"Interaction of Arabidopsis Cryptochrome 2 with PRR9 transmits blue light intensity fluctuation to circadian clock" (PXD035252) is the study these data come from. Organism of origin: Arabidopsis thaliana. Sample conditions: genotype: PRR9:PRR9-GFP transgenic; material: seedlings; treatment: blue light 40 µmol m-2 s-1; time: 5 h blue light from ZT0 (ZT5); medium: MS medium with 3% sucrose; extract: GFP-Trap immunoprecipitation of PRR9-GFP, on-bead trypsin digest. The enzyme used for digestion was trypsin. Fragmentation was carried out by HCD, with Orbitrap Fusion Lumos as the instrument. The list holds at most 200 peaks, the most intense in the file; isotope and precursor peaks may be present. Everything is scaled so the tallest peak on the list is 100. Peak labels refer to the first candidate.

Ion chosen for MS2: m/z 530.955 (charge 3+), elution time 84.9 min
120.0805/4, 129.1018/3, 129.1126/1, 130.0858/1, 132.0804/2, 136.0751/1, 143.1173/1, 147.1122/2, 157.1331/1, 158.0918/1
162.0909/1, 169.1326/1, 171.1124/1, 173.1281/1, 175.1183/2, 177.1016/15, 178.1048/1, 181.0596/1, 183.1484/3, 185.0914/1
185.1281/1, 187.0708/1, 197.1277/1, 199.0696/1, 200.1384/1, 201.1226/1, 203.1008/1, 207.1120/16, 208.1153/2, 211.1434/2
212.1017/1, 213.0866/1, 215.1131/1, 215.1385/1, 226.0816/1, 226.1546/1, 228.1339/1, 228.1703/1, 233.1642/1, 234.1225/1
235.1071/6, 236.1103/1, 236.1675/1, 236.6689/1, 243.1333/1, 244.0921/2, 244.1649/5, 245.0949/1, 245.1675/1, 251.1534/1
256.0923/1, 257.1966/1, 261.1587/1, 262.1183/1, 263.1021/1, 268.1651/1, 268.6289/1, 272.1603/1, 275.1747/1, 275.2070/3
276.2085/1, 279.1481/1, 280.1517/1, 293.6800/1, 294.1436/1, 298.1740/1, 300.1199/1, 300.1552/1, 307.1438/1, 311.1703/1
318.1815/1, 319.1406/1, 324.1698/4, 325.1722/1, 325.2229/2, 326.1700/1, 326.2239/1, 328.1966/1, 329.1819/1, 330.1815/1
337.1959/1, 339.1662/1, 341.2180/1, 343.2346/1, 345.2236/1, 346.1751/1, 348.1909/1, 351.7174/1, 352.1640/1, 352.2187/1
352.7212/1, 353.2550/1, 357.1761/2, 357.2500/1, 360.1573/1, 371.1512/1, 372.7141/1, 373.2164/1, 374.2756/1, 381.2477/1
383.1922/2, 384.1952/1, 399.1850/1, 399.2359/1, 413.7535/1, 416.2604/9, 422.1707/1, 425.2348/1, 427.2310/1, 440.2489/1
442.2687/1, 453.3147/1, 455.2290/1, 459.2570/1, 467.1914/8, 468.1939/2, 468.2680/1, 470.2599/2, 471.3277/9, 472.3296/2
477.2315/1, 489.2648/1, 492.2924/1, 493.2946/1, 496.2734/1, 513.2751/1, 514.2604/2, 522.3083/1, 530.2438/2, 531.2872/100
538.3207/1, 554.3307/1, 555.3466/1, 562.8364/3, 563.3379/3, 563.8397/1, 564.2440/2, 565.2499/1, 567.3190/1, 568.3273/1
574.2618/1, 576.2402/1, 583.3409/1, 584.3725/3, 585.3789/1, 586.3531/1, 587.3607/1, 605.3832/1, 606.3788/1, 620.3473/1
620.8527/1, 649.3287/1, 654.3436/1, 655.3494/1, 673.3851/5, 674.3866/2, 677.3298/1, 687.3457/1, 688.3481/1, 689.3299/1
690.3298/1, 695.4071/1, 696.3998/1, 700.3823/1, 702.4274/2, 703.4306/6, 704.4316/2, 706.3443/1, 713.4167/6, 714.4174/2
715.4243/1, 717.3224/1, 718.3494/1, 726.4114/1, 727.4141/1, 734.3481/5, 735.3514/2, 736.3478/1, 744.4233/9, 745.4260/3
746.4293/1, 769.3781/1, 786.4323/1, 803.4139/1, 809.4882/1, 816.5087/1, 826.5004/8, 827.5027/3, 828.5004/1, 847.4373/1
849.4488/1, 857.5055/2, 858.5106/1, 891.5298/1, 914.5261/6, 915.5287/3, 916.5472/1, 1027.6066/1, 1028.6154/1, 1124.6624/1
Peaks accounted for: y1 = 147.1122 | y2 = 275.2070 | y3 = 374.2756 | y4 = 471.3277 | y4^2 = 236.1675 | y5 = 586.3531 | y5^2 = 293.6800 | y6 = 673.3851 | y6^2 = 337.1959 | y7 = 744.4233 | y7^2 = 372.7141 | y8 = 857.5055 | y9 = 914.5261 | y10 = 1027.6066 | y11 = 1124.6624 | y11^2 = 562.8364 | y12^2 = 620.3473 | b2 = 352.1640 | b3 = 467.1914 | b4 = 564.2440 | b5 = 677.3298 | b6 = 734.3481 | b7 = 847.4373 | y1-18 = 129.1018 | y1-17 = 130.0858 | y2-18 = 257.1966 | y3-17 = 357.2500 | y4-18 = 453.3147 | y7-18 = 726.4114 | a1 = 177.1016 | a2 = 324.1698 | a5 = 649.3287 | int LG-28 = 143.1173 | int LA-28 = 157.1331 | int PV-28 = 169.1326 | int LG = 171.1124 | int PL-28 = 183.1484 | int DP-28 = 185.0914 | int LA = 185.1281 | int PV = 197.1277 | int PL = 211.1434 | int DP = 213.0866 | int VK = 228.1703 | int FD-28 = 235.1071 | int FD = 263.1021 | int PLG = 268.1651 | int LAS = 272.1603 | int SDP = 300.1199 | int PVK = 325.2229 | int DPL = 326.1700 | int GLAS = 329.1819 | int PLGL = 381.2477 | int DPLG = 383.1922 | int SDPV = 399.1850 | int DPVK = 440.2489 | imm(F) = 120.0805 | a1 iso1 = 178.1048 | int FD-28 iso1 = 236.1103 | y4^2 iso1 = 236.6689 | y2 iso1 = 276.2085 | a2 iso1 = 325.1722 | int PVK iso1 = 326.2239 | y7^2 iso1 = 373.2164 | int DPLG iso1 = 384.1952 | b3 iso1 = 468.1939 | y4 iso1 = 472.3296 | y11^2 iso1 = 563.3379 | y11^2 iso2 = 563.8397 | b4 iso1 = 565.2499 | y5 iso1 = 587.3607 | y12^2 iso1 = 620.8527 | y6 iso1 = 674.3866 | y7-18 iso1 = 727.4141 | b6 iso1 = 735.3514 | y7 iso1 = 745.4260 | y7 iso2 = 746.4293 | y8 iso1 = 858.5106 | y9 iso1 = 915.5287 | y10 iso1 = 1028.6154
Candidates, best first:
#1 [+57.0215]-FFDPLGLASDPVKK: 75%
Measured neutral mass: 1589.843 Da